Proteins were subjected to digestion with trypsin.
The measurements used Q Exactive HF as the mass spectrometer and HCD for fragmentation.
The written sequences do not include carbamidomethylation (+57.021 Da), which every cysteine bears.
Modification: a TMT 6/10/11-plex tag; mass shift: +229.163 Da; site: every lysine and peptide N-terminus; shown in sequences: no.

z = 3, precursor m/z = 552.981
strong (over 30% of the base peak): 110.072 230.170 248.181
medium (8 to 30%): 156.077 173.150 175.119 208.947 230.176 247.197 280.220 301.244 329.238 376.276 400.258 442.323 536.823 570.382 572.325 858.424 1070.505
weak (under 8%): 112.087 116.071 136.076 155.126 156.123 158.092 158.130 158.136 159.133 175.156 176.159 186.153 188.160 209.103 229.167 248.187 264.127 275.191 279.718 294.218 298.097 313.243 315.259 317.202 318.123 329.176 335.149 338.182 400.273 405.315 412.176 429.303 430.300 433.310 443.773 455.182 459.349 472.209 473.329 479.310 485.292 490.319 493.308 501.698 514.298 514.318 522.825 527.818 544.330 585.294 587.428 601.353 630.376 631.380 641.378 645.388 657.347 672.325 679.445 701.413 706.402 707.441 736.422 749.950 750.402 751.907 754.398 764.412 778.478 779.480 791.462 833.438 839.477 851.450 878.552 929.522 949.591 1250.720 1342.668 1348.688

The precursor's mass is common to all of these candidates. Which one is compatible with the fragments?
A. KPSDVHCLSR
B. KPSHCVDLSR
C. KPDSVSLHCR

Answer: C
Ion matches (b and y): 7 for A, 4 for B and 13 for C.

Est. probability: 99%
Ion assignments:
110.072,imm(H)
112.087,imm(R-NH3)
158.092,y1-NH3
175.119,y1
230.170,tag ion
294.218,b1 2+
318.123,y2-NH3
335.149,y2
338.182,int(SLH)
400.258,b3 2+
443.773,b4 2+
455.182,y3-NH3
472.209,y3
493.308,b5 2+
527.818,b6-H2O 2+
536.823,b6 2+
585.294,y4
587.428,b1
672.325,y5
858.424,y7
1070.505,y9